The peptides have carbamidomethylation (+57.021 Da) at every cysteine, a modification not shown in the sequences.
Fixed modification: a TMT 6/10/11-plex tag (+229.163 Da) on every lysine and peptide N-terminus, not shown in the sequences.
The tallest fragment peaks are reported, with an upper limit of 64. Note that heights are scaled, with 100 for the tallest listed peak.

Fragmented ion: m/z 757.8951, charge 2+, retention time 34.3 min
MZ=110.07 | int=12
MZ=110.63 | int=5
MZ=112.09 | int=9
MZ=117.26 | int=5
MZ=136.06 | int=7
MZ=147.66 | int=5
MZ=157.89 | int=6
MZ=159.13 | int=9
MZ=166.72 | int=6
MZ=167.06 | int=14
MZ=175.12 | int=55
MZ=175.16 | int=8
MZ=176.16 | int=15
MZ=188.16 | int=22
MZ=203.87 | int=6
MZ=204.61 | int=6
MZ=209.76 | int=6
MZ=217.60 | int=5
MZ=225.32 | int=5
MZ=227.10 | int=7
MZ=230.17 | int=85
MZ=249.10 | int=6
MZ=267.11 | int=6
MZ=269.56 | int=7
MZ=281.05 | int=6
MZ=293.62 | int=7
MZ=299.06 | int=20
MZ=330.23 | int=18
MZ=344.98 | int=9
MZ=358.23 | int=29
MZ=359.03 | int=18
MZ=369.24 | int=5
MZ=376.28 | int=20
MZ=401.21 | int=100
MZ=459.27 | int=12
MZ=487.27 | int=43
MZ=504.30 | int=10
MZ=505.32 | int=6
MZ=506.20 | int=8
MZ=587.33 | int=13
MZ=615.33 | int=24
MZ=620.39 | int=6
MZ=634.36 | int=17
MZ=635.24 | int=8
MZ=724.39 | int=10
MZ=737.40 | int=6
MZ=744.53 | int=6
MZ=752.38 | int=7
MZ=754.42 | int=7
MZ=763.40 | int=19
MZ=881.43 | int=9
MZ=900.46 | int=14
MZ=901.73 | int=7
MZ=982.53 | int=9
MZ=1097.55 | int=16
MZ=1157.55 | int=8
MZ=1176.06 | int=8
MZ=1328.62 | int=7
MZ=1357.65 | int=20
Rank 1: QEQHEEEK (prob. 0.99)
PTMs: only the fixed ones; Theoretical neutral mass: 1513.7778 Da; Precursor mass error: -1.4 ppm; Bonds covered: 7 of 7; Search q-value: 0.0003; Source protein: Protein PRRC2C (PRRC2C, Q9Y520); Taxon: Homo sapiens; Precursor neutral mass: 1513.776 Da; Order not shown by the fragments: none
Fragment matches:
immonium H	110.07
intact tag	230.17
a1	330.23
b1	358.23
y1	376.28
a2	459.27
b2	487.27
y2	505.32
a3	587.33
b3	615.33
y3	634.36
a4	724.39
b4	752.38
y4	763.40
b5	881.43
y5	900.46
y7	1157.55

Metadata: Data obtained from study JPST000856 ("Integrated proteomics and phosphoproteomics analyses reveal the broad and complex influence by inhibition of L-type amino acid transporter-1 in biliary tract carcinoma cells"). The analysed material came from Homo sapiens. Experimental condition: strain: KKU-213; material: biliary tract cancer cells; extract: whole proteome. The protease here was trypsin. MS used: Q Exactive.